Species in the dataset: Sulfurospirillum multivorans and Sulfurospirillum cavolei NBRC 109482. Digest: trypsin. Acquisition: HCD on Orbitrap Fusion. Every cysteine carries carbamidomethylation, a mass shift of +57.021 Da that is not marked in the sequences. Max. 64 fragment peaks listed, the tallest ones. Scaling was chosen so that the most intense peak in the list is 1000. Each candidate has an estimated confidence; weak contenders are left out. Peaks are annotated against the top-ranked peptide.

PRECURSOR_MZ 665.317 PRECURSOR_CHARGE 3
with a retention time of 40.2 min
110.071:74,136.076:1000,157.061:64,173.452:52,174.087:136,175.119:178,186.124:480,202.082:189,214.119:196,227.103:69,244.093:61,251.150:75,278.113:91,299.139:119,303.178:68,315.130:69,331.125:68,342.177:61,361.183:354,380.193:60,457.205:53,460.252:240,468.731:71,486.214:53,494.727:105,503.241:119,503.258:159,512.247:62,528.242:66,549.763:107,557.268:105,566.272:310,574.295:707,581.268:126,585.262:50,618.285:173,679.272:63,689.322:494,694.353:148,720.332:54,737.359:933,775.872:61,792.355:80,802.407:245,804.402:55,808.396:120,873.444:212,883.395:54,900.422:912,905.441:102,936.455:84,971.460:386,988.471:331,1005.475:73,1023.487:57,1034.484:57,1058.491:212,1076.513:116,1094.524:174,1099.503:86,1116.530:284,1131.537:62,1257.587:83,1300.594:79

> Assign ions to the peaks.
110.071 immonium H
136.076 immonium Y
174.087 a2
175.119 y1
186.124 internal NV-CO
202.082 b2
214.119 internal NV
251.150 internal IH
278.113 internal YN
331.125 b3
361.183 y3
380.193 internal EIH
460.252 y4
468.731 b8²⁺
503.241 b9-H2O²⁺
512.247 b9²⁺
557.268 y5-NH3
574.295 y5
581.268 b5
585.262 y10-NH3²⁺
694.353 b6
720.332 y6-NH3
737.359 y6
775.872 y13²⁺
808.396 b7
883.395 y7-NH3
900.422 y7
936.455 b8
971.460 y8
1005.475 b9-H2O
1023.487 b9
1058.491 y9
1076.513 b10-H2O
1094.524 b10
1257.587 b11
1300.594 y11

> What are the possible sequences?
NSEIHINQSAYYNVGER (prob. 0.99)

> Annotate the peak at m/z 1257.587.
The peak at m/z 1257.587 is the ion b11, which here means the first 11 residues (NSEIHINQSAY), charge 1+.